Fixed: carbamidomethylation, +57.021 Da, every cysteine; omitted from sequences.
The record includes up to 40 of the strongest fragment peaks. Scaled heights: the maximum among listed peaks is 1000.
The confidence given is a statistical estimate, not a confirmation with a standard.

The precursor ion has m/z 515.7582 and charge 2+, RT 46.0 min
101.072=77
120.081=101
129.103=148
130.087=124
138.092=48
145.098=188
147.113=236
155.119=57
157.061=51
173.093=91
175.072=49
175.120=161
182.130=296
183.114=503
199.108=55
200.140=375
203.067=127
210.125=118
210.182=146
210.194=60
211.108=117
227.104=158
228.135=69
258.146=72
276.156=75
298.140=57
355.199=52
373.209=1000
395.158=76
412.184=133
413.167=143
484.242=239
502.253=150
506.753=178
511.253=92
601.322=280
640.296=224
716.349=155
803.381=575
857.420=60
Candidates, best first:
  QVSDVEPEK (99%)
Modified residues: none; Formula: C43H71N11O18; Calculated mass: 1029.4979 Da; Matched intensity: 73%; From protein: Larval cuticle protein 65Ab1 (Lcp65Ab1, C0HL62); Neutral mass: 1029.502 Da; Stretches of unproven order: Q1-V2
Assignments: 373.21 y3, 803.38 y7, 200.14 a2, 601.32 y5, 484.24 y4-H2O, 147.11 y1, 640.30 b6-H2O, 506.75 parent-H2O^2, 227.10 EP internal, 716.35 y6, 502.25 y4, 129.10 y1-H2O, 413.17 b4-NH3, 412.18 b4-H2O, 203.07 SD internal, 130.09 y1-NH3, 210.13 b2-H2O, 211.11 b2-NH3, 511.25 b5-H2O, 101.07 a1, 276.16 y2, 258.15 y2-H2O, 228.14 b2, 298.14 b3-NH3, 199.11 EP-CO internal, 355.20 y3-H2O, 175.07 SD-CO internal

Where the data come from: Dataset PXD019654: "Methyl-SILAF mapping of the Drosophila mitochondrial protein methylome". The sample under study is from Drosophila melanogaster. Proteins were cut into peptides with trypsin. Fragmentation was carried out by HCD.